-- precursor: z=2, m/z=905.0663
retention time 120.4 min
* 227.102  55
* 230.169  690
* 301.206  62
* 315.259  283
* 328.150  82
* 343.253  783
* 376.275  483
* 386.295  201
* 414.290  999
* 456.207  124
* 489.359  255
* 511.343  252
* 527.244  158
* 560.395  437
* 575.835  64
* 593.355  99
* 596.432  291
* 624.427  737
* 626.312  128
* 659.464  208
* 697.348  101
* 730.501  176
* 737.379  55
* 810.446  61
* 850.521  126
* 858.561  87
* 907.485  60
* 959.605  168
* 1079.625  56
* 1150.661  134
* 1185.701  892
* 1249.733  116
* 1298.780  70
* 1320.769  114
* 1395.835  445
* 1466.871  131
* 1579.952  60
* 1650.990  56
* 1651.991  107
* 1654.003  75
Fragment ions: 376.275 -> y1; 489.359 -> y2; 560.395 -> y3; 659.464 -> y4; 730.501 -> y5; 858.561 -> y6; 959.605 -> y7; 1185.701 -> y9; 593.355 -> y9^2; 1298.780 -> y10; 1395.835 -> y11; 1466.871 -> y12; 343.253 -> b1; 414.290 -> b2; 511.343 -> b3; 624.427 -> b4; 850.521 -> b6; 1079.625 -> b8; 1150.661 -> b9; 1249.733 -> b10; 1320.769 -> b11; 315.259 -> a1; 386.295 -> a2; 596.432 -> a4; 227.102 -> PE internal; 328.150 -> PET internal; 456.207 -> PETQ internal; 527.244 -> PETQA internal; 626.312 -> PETQAV internal; 230.169 -> whole tag
Best hit: [TMT6plex]-LAPIPETQAVAIK[TMT6plex] (prob. 99%)
Modifications: a TMT 6/10/11-plex tag on the N-terminus and a TMT 6/10/11-plex tag on K13; Monoisotopic mass: 1808.1177 Da; Precursor error: +0.2 ppm; Intensity explained: 93%; Bond coverage: 11 of 12; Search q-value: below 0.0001; Measured neutral mass: 1808.118 Da

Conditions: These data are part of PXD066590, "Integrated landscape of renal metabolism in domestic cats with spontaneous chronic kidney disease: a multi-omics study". The analysed material came from Felis catus. Experimental condition: material: kidney cortex. The enzyme used for digestion was trypsin. Instrument = Orbitrap Fusion Lumos.